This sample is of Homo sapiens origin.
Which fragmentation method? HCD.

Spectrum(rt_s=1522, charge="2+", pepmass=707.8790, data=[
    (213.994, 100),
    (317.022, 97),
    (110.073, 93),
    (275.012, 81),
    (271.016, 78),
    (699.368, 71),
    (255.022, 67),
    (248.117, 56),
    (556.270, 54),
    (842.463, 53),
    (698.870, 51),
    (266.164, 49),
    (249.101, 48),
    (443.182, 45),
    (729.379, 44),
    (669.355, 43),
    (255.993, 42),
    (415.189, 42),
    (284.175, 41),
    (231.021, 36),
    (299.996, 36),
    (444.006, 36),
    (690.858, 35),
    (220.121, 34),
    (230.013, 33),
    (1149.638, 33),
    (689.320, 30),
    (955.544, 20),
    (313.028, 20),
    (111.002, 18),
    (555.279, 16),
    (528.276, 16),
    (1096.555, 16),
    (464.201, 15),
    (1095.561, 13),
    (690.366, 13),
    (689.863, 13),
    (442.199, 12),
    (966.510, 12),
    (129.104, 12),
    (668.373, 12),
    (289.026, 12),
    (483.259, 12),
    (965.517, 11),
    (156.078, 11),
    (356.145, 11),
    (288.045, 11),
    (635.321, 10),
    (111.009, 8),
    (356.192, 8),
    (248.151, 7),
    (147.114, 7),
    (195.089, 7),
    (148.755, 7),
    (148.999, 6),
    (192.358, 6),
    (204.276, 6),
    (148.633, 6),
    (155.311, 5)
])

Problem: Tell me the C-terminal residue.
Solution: K (lysine).

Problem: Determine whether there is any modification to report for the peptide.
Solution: No, nothing to report.

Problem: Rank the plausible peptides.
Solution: QHGHIILNSMHK
Assignment confidence: secure, 99%

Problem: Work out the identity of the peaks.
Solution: 110.073: Imm-H, 129.104: y1-H2O, 147.114: y1, 248.117: b2-H2O, 249.101: b2-NH3, 266.164: y2-H2O, 284.175: y2, 356.145: int. SMH, 442.199: b4-H2O, 443.182: b4-NH3, 555.279: b5-H2O, 556.270: b5-NH3, 668.373: b6-H2O, 669.355: b6-NH3, 698.870: prec-H2O++, 699.368: prec-NH3++, 729.379: y6, 842.463: y7, 955.544: y8, 1149.638: y10

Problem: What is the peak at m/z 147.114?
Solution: Ion: y1. m/z: 147.114. Corresponds to the last residue (K), charge 1+.

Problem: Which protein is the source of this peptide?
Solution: T-box transcription factor TBX20 (TBX20, Q9UMR3), residues 215 to 226.